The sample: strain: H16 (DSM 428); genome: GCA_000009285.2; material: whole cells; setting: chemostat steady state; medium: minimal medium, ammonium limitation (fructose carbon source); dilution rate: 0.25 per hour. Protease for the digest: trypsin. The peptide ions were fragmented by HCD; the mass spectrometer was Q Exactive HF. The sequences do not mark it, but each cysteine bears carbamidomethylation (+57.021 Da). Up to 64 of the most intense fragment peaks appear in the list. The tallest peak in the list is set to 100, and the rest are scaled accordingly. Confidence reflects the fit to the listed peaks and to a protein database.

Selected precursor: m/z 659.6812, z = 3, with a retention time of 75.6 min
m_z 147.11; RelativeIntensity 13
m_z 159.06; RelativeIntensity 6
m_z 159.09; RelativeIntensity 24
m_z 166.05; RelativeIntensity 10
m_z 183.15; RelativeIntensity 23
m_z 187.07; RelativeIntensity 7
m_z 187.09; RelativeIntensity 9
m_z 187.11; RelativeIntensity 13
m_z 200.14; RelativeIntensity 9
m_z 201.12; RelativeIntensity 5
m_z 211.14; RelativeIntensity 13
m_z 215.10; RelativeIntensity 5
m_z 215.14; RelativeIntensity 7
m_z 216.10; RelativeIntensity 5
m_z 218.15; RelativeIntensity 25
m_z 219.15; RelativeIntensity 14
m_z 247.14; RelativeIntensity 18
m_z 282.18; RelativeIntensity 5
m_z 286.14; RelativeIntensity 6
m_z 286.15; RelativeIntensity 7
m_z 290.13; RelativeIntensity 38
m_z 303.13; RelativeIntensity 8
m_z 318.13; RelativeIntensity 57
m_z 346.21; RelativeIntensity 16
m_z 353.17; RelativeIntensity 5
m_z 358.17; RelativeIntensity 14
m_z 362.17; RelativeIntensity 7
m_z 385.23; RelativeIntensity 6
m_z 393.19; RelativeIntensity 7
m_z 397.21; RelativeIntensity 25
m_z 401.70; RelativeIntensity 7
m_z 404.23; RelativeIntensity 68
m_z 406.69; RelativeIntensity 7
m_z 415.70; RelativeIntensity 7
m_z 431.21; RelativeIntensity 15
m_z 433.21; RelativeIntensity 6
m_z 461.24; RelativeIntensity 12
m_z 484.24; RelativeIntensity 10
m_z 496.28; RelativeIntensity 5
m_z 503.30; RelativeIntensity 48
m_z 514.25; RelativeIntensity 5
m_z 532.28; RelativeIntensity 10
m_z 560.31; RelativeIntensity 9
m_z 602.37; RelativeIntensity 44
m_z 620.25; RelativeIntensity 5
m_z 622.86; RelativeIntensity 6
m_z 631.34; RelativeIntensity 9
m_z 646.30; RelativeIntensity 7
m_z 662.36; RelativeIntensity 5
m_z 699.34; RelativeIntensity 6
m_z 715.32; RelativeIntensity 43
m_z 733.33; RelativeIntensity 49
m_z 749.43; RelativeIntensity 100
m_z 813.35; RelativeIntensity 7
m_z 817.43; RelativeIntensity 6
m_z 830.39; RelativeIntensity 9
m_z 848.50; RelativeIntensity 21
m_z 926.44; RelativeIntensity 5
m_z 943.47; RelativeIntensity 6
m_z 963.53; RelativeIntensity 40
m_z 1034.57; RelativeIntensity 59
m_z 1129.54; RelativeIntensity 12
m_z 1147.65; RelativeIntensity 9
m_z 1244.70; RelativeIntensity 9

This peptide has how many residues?
The peptide has 17 residues.

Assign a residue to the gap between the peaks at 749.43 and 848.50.
A difference of 99.07 is observed; it matches valine (V), residue mass 99.07.

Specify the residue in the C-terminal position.
K, that is, lysine.

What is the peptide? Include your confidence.
MWITNSPIADVFVVWAK
P(correct): 99%

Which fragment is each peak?
ion	m/z
y6	749.43
y3	404.23
y9	1034.57
b2	318.13
b6	733.33
y4	503.30
y5	602.37
b6-H2O	715.32
y8	963.53
a2	290.13
y2	218.15
int. PIAD	397.21
imm. W	159.09
int. PI-CO	183.15
y7	848.50
int. VF	247.14
int. VFV	346.21
b3	431.21
int. VF-CO	219.15
int. DV-CO	187.11
y1	147.11
int. PI	211.14
b10	1129.54
int. DVFV	461.24
b7	830.39
y2-H2O	200.14
y10	1147.65
y11	1244.70
int. TNS	303.13
b7-NH3	813.35
int. IT	215.14
int. DVF	362.17
int. AD	187.07
int. VW	286.15
b5	646.30
int. ADV	286.14
y11^2+	622.86
b8	943.47
int. ADVF	433.21
b8-NH3	926.44
int. PIADV	496.28
b4-H2O	514.25
int. TN	216.10
int. DV	215.10
y2-NH3	201.12
int. PIA	282.18